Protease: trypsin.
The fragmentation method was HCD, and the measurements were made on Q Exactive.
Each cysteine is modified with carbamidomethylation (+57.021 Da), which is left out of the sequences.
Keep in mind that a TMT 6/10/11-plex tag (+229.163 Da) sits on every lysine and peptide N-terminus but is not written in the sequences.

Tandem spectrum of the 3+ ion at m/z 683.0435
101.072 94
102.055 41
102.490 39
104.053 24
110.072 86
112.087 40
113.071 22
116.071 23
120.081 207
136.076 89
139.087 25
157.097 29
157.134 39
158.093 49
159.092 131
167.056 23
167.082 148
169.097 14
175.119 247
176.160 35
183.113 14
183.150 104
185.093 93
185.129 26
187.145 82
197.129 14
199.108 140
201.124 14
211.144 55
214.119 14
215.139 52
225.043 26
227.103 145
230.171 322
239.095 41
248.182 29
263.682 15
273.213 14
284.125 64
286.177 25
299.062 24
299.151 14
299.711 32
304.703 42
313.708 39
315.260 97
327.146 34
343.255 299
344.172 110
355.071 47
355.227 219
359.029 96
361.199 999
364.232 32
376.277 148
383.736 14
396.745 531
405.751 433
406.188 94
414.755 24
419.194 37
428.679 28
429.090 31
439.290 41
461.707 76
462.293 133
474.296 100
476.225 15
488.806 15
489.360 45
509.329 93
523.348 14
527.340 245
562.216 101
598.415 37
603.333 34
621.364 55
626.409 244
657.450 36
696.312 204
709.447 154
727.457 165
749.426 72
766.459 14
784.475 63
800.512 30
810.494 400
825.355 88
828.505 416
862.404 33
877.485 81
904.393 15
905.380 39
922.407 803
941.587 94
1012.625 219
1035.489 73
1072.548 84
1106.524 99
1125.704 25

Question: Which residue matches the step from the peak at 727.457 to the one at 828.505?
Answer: Gap: 101.048 | Match: threonine (T) | Residue mass: 101.048

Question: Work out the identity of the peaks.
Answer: [(175.12, "y1"), (361.20, "y2"), (476.23, "y3"), (696.31, "y5"), (825.36, "y6"), (922.41, "y7"), (461.71, "y7++"), (1035.49, "y8"), (1106.52, "y9"), (343.26, "b1"), (527.34, "b3"), (626.41, "b4"), (727.46, "b5"), (828.51, "b6"), (941.59, "b7"), (1012.63, "b8"), (1125.70, "b9"), (158.09, "y1-NH3"), (344.17, "y2-NH3"), (904.39, "y7-H2O"), (905.38, "y7-NH3"), (509.33, "b3-H2O"), (709.45, "b5-H2O"), (810.49, "b6-H2O"), (315.26, "a1"), (598.42, "a4"), (800.51, "a6"), (157.10, "int. PS-CO"), (157.13, "int. IA-CO"), (167.08, "int. PS-H2O"), (183.11, "int. VT-H2O"), (183.15, "int. IP-CO"), (185.09, "int. PS"), (185.13, "int. IA"), (187.15, "int. TI-CO"), (197.13, "int. TI-H2O"), (199.11, "int. PE-CO"), (201.12, "int. VT"), (211.14, "int. IP"), (215.14, "int. TI"), (227.10, "int. PE"), (284.13, "int. PEG"), (286.18, "int. TIA"), (562.22, "int. PEGYD"), (102.06, "imm E"), (112.09, "imm R-NH3"), (136.08, "imm Y"), (159.09, "imm W"), (230.17, "tag ion")]

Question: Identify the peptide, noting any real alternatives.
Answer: LPSVTTIAIPEGYDWR (very high, 99%)

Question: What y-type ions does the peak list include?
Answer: y1, y2, y3, y5, y6, y7, y8 and y9.